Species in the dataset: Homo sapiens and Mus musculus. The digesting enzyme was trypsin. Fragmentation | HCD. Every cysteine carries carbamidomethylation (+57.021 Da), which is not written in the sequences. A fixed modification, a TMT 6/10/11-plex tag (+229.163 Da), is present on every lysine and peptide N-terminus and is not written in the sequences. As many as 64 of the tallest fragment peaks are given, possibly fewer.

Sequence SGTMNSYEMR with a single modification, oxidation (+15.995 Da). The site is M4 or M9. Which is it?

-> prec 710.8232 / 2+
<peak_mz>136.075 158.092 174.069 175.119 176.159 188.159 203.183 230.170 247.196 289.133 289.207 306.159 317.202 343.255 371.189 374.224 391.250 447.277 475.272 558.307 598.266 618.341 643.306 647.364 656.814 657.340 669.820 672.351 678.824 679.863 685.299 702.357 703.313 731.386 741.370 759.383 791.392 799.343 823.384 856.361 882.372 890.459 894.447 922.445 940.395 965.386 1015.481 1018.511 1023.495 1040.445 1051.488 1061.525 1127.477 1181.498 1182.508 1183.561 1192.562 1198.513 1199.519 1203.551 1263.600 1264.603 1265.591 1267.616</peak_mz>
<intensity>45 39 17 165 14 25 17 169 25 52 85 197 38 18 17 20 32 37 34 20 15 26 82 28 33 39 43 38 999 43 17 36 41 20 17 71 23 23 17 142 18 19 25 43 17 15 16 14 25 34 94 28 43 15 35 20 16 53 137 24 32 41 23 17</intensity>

The ion evidence from y2 at 306.159, y6 at 799.343 and b6 at 823.384 matches a modified M4 and not a modification on M9. The site of modification is M4; the peptide is SGTM(+15.99)NSYEMR.

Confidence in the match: 99%
Fragment matches: 175.119 [y1], 306.159 [y2], 598.266 [y4], 685.299 [y5], 799.343 [y6], 317.202 [b1], 374.224 [b2], 475.272 [b3], 823.384 [b6], 158.092 [y1-NH3], 289.133 [y2-NH3], 1040.445 [y9-CH4SO], 558.307 [b4-CH4SO], 672.351 [b5-CH4SO], 759.383 [b6-CH4SO], 922.445 [b7-CH4SO], 1051.488 [b8-CH4SO], 289.207 [a1], 447.277 [a3], 678.824 [parent-CH4SO++], 136.075 [Y immonium], 230.170 [intact tag]